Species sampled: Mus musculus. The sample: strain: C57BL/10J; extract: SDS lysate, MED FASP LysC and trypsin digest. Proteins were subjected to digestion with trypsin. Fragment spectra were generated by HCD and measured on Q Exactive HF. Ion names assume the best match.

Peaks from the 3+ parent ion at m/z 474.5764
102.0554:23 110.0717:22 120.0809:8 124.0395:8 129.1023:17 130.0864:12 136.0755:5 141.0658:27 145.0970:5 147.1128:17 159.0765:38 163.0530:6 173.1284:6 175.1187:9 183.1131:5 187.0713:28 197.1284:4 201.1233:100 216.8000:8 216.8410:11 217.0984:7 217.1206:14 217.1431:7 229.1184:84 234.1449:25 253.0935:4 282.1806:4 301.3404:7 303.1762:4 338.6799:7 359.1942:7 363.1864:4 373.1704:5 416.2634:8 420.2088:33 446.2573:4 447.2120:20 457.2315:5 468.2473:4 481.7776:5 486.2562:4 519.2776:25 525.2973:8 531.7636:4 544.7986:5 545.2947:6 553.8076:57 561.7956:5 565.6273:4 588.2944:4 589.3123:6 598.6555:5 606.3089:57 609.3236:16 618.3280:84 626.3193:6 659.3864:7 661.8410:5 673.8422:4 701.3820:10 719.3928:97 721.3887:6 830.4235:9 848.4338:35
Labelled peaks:
102.0554 immonium E
120.0809 immonium F
159.0765 a2
175.1187 y1
187.0713 b2
303.1762 y2
373.1704 b7-H2O 2+
416.2634 y3
481.7776 y8 2+
525.2973 y9 2+
544.7986 y10-H2O 2+
545.2947 y10-NH3 2+
553.8076 y10 2+
609.3236 y11-H2O 2+
618.3280 y11 2+
659.3864 y6
673.8422 y12-H2O 2+
Ranked matches:
1. GEEGSFRGSVLQR [0.99]
Modified residues: none; Calculated mass: 1420.7059 Da; Intensity explained: 29%; Cleavages seen: 8 of 12; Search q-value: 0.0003; Organism: Mus musculus; Precursor neutral mass: 1420.707 Da; Stretches of unproven order: G1-E2, F6-R7, G8-V10
Probable second peptide in the scan: VELSVGESK [z=2] - y1 147.1128, b2 229.1184, y2 234.1449, y3 363.1864, y4 420.2088, y5 519.2776, y6 606.3089, y7 719.3928, y8 848.4338